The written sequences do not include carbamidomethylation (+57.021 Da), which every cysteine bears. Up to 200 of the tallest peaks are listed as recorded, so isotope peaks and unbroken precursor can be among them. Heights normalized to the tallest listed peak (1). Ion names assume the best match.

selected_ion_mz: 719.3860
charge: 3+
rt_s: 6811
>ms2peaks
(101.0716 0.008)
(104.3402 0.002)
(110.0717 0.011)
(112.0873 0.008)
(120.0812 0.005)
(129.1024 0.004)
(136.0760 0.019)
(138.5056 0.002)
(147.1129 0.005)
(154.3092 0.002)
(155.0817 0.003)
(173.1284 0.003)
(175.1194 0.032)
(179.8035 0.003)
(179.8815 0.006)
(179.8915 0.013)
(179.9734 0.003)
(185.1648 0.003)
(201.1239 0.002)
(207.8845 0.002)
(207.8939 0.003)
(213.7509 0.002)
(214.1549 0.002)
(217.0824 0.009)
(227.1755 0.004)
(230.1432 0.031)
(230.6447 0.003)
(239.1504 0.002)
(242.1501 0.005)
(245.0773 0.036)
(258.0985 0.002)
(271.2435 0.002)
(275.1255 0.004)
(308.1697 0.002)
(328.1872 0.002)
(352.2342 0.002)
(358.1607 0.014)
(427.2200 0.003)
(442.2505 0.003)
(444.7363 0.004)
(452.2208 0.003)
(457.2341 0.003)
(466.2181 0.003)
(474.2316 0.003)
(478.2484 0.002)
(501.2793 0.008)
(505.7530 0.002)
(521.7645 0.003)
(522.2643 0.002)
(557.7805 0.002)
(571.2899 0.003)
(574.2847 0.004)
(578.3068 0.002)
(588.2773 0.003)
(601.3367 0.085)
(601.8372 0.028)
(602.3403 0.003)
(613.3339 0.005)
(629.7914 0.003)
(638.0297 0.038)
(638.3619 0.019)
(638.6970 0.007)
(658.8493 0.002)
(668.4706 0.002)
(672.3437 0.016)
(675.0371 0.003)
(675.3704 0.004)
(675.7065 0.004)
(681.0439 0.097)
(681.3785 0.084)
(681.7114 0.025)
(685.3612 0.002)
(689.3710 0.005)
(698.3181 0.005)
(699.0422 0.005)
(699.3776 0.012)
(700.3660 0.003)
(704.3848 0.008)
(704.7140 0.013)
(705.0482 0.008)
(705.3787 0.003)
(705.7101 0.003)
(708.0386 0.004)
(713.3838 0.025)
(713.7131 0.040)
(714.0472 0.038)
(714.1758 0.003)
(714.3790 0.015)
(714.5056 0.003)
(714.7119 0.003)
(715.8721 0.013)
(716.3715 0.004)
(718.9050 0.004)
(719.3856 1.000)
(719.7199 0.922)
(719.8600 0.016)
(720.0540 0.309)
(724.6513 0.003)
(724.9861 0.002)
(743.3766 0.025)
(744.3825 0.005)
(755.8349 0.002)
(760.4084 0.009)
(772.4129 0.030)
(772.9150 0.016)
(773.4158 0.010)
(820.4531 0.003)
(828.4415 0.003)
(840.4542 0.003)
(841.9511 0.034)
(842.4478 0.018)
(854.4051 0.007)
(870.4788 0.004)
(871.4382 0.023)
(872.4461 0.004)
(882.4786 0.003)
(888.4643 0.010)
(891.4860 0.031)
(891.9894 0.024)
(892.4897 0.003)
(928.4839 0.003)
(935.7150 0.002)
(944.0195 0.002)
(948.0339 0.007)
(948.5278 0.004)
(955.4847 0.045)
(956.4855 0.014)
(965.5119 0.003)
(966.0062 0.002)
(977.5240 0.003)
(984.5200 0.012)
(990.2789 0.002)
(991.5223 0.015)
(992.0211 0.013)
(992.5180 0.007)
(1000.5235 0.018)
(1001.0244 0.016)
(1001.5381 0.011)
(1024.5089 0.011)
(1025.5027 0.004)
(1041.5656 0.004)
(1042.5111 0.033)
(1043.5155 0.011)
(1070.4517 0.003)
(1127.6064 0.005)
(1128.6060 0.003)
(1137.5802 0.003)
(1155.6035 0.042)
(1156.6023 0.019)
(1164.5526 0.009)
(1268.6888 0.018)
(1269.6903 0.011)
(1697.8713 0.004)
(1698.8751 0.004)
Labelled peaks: 175.1194: y(1); 230.1432: y(3)++; 689.3710: y(5); 760.4084: y(6); 888.4643: y(7); 444.7363: y(7)++; 501.2793: y(8)++; 601.3367: y(10)++; 658.8493: y(11)++; 715.8721: y(12)++; 772.4129: y(13)++; 638.0297: y(16)+++; 681.0439: y(17)+++; 245.0773: b(2); 358.1607: b(3); 457.2341: b(4); 613.3339: b(5); 840.4542: b(7); 955.4847: b(8); 478.2484: b(8)++; 1042.5111: b(9); 521.7645: b(9)++; 1155.6035: b(10); 578.3068: b(10)++; 1268.6888: b(11); 1697.8713: b(15); 991.5223: b(17)++; 442.2505: y(3)-NH3; 571.2899: y(4)-NH3; 672.3437: y(5)-NH3; 743.3766: y(6)-NH3; 871.4382: y(7)-NH3; 984.5200: y(8)-NH3; 841.9511: y(14)-NH3++; 891.4860: y(15)-NH3++; 948.0339: y(16)-NH3++; 1024.5089: b(9)-H2O; 1137.5802: b(10)-H2O; 217.0824: a(2); 1127.6064: a(10); 713.3838: parent-H2O+++; 713.7131: parent-NH3+++; 719.3856: parent+++; 173.1284: SI-CO internal; 201.1239: SI internal; 214.1549: LQ-CO internal; 227.1755: IL internal; 242.1501: LQ internal; 101.0716: Q immonium; 112.0873: R-NH3 immonium; 230.6447: y(3)++ M+1; 522.2643: b(9)++ M+1; 601.8372: y(10)++ M+1; 602.3403: y(10)++ M+2; 638.3619: y(16)+++ M+1; 638.6970: y(16)+++ M+2; 681.3785: y(17)+++ M+1; 681.7114: y(17)+++ M+2; 714.0472: parent-NH3+++ M+1; 714.3790: parent-NH3+++ M+2; 714.7119: parent-NH3+++ M+3; 716.3715: y(12)++ M+1; 719.7199: parent+++ M+1; 720.0540: parent+++ M+2; 744.3825: y(6)-NH3 M+1; 772.9150: y(13)++ M+1; 773.4158: y(13)++ M+2; 842.4478: y(14)-NH3++ M+1; 872.4461: y(7)-NH3 M+1; 891.9894: y(15)-NH3++ M+1; 892.4897: y(15)-NH3++ M+2; 948.5278: y(16)-NH3++ M+1; 956.4855: b(8) M+1; 992.0211: b(17)++ M+1; 992.5180: b(17)++ M+2; 1043.5155: b(9) M+1; 1128.6060: a(10) M+1; 1156.6023: b(10) M+1; 1269.6903: b(11) M+1; 1698.8751: b(15) M+1
Putative peptide: DEIVRLNDSILQATEQRR
Posterior probability: 99%
PTMs: none
Calculated monoisotopic mass: 2155.1345 Da
Source protein: Desmoplakin (DSP, P15924)
Location: 1251-1268
Protein's organism: Homo sapiens

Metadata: The sample material stems from Homo sapiens. Sample details: material: stimulated saliva; extract: LysC and trypsin digest; method: nano-LC C18 reversed phase, Q Exactive HF, top12 DDA HCD. Digestion protease: trypsin. MS2 fragmentation method: HCD.